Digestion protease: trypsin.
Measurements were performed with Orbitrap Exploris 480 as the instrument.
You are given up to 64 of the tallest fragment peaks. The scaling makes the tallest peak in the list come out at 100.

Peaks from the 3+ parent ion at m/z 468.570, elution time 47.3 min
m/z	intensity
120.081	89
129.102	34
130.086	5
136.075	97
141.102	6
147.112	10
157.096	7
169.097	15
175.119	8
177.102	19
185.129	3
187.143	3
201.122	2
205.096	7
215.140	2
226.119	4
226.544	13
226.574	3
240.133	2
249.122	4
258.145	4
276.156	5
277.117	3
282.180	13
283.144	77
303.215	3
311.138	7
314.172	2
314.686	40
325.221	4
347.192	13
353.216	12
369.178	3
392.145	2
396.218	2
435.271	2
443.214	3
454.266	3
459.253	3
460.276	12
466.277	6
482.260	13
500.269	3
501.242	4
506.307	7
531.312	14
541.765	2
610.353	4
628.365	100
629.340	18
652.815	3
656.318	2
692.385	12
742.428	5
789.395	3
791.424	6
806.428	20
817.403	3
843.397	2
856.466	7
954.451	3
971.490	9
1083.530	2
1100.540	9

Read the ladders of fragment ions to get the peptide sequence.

The precursor, m/z 468.570 with charge state 3+, has neutral mass 1402.688 Da.

y series read C-terminus first; origin at water plus a proton (19.018):
y1 147.112: +128.094 = K
y2 303.215: +156.103 = R
y3 466.277: +163.062 = Y
y4 629.340: +163.063 = Y
y5 742.428: +113.088 = L/I
y6 856.466: +114.038 = N
y7 971.490: +115.024 = D
y8 1100.540: +129.050 = E
Last y ion to whole peptide (MH+): 303.16 = a gap that could be F + R, or M(+15.99) + R

Together the steps give [303.16 Da]EDNLYYRK, with each open stretch written as its mass. I and L are not distinguished.

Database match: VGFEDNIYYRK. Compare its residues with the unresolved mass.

- VGF: calculated 303.158, observed 303.16
Whole peptide: calculated 1402.688 Da, measured 1402.688.

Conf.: secure, 99%
Ion assignments: 136.075 is Y immonium, 120.081 is F immonium, 129.102 is a2, 629.340 is y4, 147.112 is y1, 971.490 is y7, 1100.540 is y8, 856.466 is y6, 157.096 is b2, 466.277 is y3, 742.428 is y5, 130.086 is y1-NH3, 652.815 is y10++, 303.215 is y2, 954.451 is y7-NH3, 392.145 is internal-FED, 541.765 is y8-H2O++
Likely also present: KNWALFR (2+), giving 175.119 is y1, 435.271 is y3, 506.307 is y4, 692.385 is y5, 806.428 is y6